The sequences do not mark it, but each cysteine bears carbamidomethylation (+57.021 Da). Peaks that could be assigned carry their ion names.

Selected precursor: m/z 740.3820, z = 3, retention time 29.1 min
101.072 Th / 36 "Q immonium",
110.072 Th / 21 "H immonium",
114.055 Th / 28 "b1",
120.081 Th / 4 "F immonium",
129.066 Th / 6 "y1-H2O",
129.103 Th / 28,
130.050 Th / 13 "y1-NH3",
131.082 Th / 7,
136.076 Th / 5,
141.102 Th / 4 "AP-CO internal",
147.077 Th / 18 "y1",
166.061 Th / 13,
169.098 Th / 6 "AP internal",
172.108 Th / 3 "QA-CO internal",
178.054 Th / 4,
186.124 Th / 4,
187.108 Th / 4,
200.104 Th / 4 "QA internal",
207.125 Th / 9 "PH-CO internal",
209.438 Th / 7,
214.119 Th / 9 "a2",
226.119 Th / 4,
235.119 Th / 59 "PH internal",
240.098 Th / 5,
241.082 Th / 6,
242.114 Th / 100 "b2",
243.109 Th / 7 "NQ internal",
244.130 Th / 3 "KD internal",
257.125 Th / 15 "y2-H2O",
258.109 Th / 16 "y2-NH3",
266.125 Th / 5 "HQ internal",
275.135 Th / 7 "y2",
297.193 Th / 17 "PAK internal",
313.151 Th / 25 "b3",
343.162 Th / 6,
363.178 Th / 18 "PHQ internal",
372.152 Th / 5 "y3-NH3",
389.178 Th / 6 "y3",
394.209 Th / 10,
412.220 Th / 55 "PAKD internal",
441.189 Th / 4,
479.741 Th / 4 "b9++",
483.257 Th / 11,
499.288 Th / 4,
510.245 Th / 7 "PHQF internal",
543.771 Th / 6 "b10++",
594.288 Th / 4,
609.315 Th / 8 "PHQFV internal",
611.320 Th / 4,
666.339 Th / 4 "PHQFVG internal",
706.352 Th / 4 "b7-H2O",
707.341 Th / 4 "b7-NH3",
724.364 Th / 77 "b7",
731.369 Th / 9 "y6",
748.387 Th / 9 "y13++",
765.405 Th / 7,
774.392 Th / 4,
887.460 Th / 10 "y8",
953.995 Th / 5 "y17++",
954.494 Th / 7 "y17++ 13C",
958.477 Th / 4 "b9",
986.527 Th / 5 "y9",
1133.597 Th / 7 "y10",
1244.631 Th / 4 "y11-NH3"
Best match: [Acetyl]-AQAPAKDPHQFVGVKDVNQQ
Conf.: 99%
Chemical formula: C97H151N29O31
Calculated mass: 2218.1131 Da
Explained intensity: 83%
Cleavages seen: 12 of 19
Observed mass: 2218.124 Da

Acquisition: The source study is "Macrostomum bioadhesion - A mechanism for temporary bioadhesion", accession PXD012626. The sample material stems from Macrostomum lignano. Enzymatic digestion was performed using Lys-N. Fragment spectra were generated by HCD and measured on Q Exactive.